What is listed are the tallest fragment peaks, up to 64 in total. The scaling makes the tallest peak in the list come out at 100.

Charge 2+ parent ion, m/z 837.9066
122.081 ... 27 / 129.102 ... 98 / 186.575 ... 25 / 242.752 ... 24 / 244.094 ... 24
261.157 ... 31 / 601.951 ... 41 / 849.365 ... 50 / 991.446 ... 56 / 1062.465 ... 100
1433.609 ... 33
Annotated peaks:
| m/z | ion |
|---|---|
| 129.102 | y(1)-H2O |
| 261.157 | y(2) |
| 849.365 | y(8) |
| 991.446 | y(10) |
| 1062.465 | y(11) |
| 1433.609 | y(14) |
What it could be:
  LKDQQAAAGNSSQDNK - 90%
Molecular formula: C66H111N23O28 | Mass error: +1.0 ppm | Intensity explained: 72% | Cleavages seen: 5 of 15 | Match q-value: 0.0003 | Neutral mass: 1673.799 Da

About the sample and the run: The study covers Chlamydomonas reinhardtii and Saccharomyces cerevisiae. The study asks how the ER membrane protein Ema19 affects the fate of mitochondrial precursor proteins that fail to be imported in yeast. Sample conditions: material: cell lysate; medium: full medium with 2% glucose; extract: GFP-Trap co-immunoprecipitation, on-bead tryptic digest. The proteins were cleaved with trypsin. Spectra from Q Exactive HF. Where isotope peaks gave a fragment's charge, it was converted to its singly charged m/z.